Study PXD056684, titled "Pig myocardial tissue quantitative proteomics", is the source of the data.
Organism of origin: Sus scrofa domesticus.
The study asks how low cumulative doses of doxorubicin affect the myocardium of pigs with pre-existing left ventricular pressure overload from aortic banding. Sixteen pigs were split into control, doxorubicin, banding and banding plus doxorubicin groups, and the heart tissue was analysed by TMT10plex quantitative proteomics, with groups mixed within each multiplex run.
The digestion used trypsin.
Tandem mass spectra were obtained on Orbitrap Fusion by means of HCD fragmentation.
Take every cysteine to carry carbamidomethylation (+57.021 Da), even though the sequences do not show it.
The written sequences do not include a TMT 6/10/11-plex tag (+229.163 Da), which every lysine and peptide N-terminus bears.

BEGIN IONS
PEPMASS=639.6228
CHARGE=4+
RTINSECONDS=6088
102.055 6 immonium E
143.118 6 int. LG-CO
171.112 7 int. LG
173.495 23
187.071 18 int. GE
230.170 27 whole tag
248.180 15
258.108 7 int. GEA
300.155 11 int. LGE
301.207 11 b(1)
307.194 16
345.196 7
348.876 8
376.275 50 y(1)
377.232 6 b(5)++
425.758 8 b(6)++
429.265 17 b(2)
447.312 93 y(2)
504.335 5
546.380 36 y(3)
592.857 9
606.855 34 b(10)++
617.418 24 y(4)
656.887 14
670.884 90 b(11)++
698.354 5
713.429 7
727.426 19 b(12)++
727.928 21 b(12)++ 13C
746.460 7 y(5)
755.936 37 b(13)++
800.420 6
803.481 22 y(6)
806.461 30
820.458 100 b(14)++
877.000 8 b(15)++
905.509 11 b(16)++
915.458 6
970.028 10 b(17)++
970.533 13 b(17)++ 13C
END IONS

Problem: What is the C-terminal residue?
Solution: Lysine, symbol K.

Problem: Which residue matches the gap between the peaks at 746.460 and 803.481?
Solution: The difference is 57.021, which corresponds to glycine (G), residue mass 57.021.

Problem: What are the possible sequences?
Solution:
* AQPARPPPPAQLGEIGEAVAK (very strong, 99%)